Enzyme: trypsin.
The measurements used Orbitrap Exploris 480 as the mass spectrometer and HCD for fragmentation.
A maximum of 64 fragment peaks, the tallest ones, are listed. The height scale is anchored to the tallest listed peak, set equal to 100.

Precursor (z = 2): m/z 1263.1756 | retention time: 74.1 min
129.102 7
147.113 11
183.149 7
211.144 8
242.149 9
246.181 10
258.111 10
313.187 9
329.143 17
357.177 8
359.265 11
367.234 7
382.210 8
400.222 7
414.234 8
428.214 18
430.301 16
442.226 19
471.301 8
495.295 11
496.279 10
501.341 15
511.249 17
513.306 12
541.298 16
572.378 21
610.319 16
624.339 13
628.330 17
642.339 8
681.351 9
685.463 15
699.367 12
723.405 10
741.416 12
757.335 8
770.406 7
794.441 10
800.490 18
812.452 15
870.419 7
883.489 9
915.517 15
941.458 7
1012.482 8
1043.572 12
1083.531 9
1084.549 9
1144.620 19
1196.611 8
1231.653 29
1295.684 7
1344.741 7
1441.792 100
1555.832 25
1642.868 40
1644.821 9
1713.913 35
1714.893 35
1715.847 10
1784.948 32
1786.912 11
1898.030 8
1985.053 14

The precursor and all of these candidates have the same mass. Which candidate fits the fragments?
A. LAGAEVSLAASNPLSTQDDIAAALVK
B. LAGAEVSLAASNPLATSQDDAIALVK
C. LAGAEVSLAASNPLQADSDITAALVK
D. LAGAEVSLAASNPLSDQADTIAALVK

LAGAEVSLAASNPLSTQDDIAAALVK, listed as A. Matching b and y ions: 28 for A, 22 for B, 23 for C and 24 for D.

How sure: almost certain, 99%
Assigned peaks:
* 129.102 = y1-H2O
* 147.113 = y1
* 183.149 = int(PL-CO)
* 211.144 = int(PL)
* 242.149 = b3
* 246.181 = y2
* 258.111 = int(GAE)
* 313.187 = b4
* 329.143 = int(AGAE)
* 357.177 = int(GAEV)
* 359.265 = y3
* 414.234 = a5
* 430.301 = y4
* 442.226 = b5
* 501.341 = y5
* 513.306 = a6
* 541.298 = b6
* 572.378 = y6
* 610.319 = b7-H2O
* 628.330 = b7
* 685.463 = y7
* 723.405 = b8-H2O
* 741.416 = b8
* 794.441 = b9-H2O
* 800.490 = y8
* 812.452 = b9
* 883.489 = b10
* 915.517 = y9
* 1043.572 = y10
* 1144.620 = y11
* 1231.653 = y12
* 1344.741 = y13
* 1441.792 = y14
* 1555.832 = y15
* 1642.868 = y16
* 1713.913 = y17
* 1784.948 = y18
* 1898.030 = y19
* 1985.053 = y20